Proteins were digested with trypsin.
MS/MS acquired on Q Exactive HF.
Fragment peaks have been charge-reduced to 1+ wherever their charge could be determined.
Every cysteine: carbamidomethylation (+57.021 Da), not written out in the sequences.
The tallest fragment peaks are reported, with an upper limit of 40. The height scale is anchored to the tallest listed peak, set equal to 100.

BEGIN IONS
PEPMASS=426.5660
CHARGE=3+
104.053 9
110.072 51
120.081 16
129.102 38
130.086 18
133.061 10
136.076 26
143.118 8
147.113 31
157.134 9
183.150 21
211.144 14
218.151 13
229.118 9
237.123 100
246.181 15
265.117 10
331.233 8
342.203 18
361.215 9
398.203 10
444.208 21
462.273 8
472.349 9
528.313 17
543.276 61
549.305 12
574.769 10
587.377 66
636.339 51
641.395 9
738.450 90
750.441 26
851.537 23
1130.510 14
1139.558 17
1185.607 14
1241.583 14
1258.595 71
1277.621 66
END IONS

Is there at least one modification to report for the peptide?
The answer is no.

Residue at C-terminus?
K, that is, lysine.

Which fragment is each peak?
b5 at 543.276; y6 at 636.339; y1-H2O at 129.102; y1 at 147.113; b4 at 444.208; y1-NH3 at 130.086; y2 at 218.151; y5 at 549.305; immonium M at 104.053; y4 at 462.273; y3 at 331.233

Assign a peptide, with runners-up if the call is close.
* KAEDVVSSMLAK (high)